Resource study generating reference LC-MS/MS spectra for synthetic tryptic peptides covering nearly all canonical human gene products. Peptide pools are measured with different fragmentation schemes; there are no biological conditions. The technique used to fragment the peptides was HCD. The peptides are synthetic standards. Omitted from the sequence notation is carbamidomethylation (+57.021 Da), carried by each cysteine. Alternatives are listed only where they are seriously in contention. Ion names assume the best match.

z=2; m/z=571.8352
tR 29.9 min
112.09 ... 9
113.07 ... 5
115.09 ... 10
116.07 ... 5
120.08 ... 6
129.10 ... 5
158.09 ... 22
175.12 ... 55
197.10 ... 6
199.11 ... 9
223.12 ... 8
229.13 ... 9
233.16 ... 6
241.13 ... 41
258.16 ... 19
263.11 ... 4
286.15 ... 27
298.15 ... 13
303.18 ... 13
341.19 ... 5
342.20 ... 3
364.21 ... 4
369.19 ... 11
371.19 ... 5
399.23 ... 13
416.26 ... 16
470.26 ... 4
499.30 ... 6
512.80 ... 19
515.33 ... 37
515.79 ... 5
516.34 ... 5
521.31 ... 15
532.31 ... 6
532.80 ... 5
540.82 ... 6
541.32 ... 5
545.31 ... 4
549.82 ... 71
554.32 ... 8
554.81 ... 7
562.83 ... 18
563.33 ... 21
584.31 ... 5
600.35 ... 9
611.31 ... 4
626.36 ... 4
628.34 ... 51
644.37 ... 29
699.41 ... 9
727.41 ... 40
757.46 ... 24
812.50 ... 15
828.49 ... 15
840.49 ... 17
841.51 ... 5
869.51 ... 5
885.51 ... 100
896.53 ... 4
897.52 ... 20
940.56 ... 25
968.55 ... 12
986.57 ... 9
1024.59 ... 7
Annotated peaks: R-NH3 immonium 112.09; y1-NH3+ 158.09; y1+ 175.12; y2-NH3+ 229.13; b2-NH3+ 241.13; b2+ 258.16; y3-NH3+ 286.15; b3-NH3+ 298.15; y3+ 303.18; int LEV 342.20; b7++ 364.21; b4-NH3+ 369.19; int GALE 371.19; y4-NH3+ 399.23; y4+ 416.26; b5+ 499.30; y10-NH3++ 512.80; y5+ 515.33; y10++ 521.31; parent-H2O++ 562.83; parent-NH3++ 563.33; a6+ 600.35; b6-NH3+ 611.31; y6-H2O+ 626.36; b6+ 628.34; y6+ 644.37; a7+ 699.41; b7+ 727.41; y7+ 757.46; y8+ 828.49; b8+ 840.49; y9+ 885.51; b9+ 897.52; a10+ 940.56; b10+ 968.55; y10-NH3+ 1024.59
Candidates, best first:
  TRGALEVLGAR [0.99]
Modified residues: none; Elemental formula: C48H87N17O15; Calculated mass: 1141.6568 Da; Explained intensity: 76%; Precursor neutral mass: 1141.656 Da